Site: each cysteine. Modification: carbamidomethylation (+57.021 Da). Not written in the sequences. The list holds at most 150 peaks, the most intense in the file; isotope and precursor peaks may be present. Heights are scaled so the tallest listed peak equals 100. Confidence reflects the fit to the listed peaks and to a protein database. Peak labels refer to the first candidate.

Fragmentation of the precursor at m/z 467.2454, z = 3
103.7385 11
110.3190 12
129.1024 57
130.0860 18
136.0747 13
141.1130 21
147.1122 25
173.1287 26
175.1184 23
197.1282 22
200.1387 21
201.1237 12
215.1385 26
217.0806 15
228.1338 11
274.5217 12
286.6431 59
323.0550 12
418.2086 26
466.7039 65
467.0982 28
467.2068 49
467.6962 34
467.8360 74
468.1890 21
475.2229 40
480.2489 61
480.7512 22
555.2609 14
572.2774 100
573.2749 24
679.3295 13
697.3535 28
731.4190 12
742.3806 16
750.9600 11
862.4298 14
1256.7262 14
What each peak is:
- 175.1184: y1
- 200.1387: internal AK
- 215.1385: a2
- 217.0806: internal TD
- 286.6431: y5 2+
- 418.2086: y3
- 475.2229: y4
- 555.2609: y5-NH3
- 572.2774: y5
- 697.3535: b7-H2O
- 742.3806: y7
Peptide candidates:
1) ELTDAKGIPGNER (90%)
Chemical formula: C58H98N18O22 | Calculated monoisotopic mass: 1398.7103 Da | Precursor mass error: +2.9 ppm | Intensity explained: 35% | Backbone bonds with an ion: 5 of 12 | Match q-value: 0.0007 | Protein match: YsdC (BATR1942_12190, A0ABN3ZCD1)

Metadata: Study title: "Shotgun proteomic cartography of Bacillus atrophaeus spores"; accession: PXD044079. The analysed material came from Bacillus atrophaeus ATCC 9372. The sample: strain: ATCC 9372; material: spores; extract: SDS-PAGE single band, trypsin digest. The proteins were cleaved with trypsin. The instrument was Q Exactive HF.